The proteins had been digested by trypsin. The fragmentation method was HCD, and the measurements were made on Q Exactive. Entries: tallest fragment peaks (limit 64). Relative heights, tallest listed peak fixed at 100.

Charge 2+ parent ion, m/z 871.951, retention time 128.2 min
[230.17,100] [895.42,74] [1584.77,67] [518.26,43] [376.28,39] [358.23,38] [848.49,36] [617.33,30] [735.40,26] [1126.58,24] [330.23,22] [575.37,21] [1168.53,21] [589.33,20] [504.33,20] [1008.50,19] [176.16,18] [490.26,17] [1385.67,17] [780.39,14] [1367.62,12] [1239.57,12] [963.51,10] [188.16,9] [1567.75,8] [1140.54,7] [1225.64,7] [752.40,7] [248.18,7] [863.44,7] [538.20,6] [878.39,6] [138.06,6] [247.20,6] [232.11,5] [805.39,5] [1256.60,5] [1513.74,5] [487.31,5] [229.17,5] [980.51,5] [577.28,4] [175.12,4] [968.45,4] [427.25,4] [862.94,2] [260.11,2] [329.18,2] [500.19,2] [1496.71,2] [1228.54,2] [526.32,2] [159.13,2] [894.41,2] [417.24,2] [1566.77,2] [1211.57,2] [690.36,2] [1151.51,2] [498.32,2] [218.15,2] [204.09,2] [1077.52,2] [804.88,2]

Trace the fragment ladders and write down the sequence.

Charge 2+ and m/z 871.951 put the neutral mass of the precursor at 1741.887 Da.

y-ion series, C-terminus onward, starting at 19.018 (water plus a proton):
y1 376.28: +357.26 = K(+229.16)
y2 504.33: +128.05 = Q
y3 575.37: +71.04 = A
y4 735.40: +160.03 = C(+57.02)
y5 848.49: +113.09 = L/I
y6 963.51: +115.02 = D
y7 1126.58: +163.07 = Y
y8 1225.64: +99.06 = V
y9 1385.67: +160.03 = C(+57.02)
MH+ exceeds the last y ion by 357.22, corresponding to Q with the terminal +229.16

The b-ion series, read from the N-terminus, with a start of 1.007 (one proton):
b1 358.23: +357.22 = Q with the terminal +229.16
b2 518.26: +160.03 = C(+57.02)
b3 617.33: +99.07 = V
b4 780.39: +163.06 = Y
b5 895.42: +115.03 = D
b6 1008.50: +113.08 = L/I
b7 1168.53: +160.03 = C(+57.02)
b8 1239.57: +71.04 = A
b9 1367.62: +128.05 = Q
Delta mass, final b ion to full peptide (MH+ minus water): 357.26 = K(+229.16)

The match is [+229.1629]-QC[+57.0215]VYDLC[+57.0215]AQK[+229.1629] (calculated mass 1741.890 Da). Telling L from I takes more than these masses.

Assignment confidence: confident
Fragment assignments:
230.17,whole tag
232.11,internal C[+57.0215]V-CO
260.11,internal C[+57.0215]V
330.23,a1
358.23,b1
376.28,y1
487.31,y2-NH3
490.26,a2
504.33,y2
518.26,b2
538.20,internal C[+57.0215]VYD
575.37,y3
589.33,a3
617.33,b3
735.40,y4
752.40,a4
780.39,b4
848.49,y5
862.94,precursor-H2O^2
863.44,precursor-NH3^2
878.39,b5-NH3
895.42,b5
963.51,y6
980.51,a6
1008.50,b6
1126.58,y7
1140.54,a7
1151.51,b7-NH3
1168.53,b7
1211.57,a8
1225.64,y8
1239.57,b8
1367.62,b9
1385.67,y9